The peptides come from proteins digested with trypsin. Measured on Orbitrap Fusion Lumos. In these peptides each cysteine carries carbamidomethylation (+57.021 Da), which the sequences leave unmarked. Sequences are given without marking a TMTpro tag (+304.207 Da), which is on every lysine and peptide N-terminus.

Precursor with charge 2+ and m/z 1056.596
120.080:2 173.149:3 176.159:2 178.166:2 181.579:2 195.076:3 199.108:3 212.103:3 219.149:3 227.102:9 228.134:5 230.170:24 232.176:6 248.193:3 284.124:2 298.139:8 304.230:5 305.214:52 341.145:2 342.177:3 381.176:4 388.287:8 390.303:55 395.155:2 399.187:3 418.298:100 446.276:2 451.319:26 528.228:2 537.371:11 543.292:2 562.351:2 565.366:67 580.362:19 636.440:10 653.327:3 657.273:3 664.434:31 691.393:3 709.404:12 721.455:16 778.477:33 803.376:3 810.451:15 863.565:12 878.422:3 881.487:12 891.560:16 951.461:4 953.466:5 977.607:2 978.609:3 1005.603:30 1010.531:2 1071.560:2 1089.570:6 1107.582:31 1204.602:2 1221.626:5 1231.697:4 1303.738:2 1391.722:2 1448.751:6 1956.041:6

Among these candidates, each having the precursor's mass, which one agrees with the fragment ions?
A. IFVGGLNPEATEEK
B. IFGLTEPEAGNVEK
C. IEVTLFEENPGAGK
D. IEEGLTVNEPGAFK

Answer: A
Matched b and y ions stand at 18 for A, 4 for B, 2 for C and 2 for D.

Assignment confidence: 0.99
Assigned peaks: 120.080 -> F immonium, 199.108 -> int. PE-CO, 212.103 -> int. NP, 227.102 -> int. PE, 228.134 -> int. LN, 298.139 -> int. PEA, 305.214 -> whole tag, 341.145 -> int. NPE, 342.177 -> int. GGLN, 390.303 -> a_1, 399.187 -> int. PEAT, 418.298 -> b_1, 451.319 -> y_1, 528.228 -> int. PEATE, 537.371 -> a_2, 562.351 -> y_2-H2O, 565.366 -> b_2, 580.362 -> y_2, 636.440 -> a_3, 657.273 -> int. PEATEE, 664.434 -> b_3, 691.393 -> y_3-H2O, 709.404 -> y_3, 721.455 -> b_4, 778.477 -> b_5, 810.451 -> y_4, 863.565 -> a_6, 881.487 -> y_5, 891.560 -> b_6, 977.607 -> a_7, 1005.603 -> b_7, 1010.531 -> y_6, 1089.570 -> y_7-H2O, 1107.582 -> y_7, 1204.602 -> y_8-NH3, 1221.626 -> y_8, 1231.697 -> b_9, 1391.722 -> y_10, 1448.751 -> y_11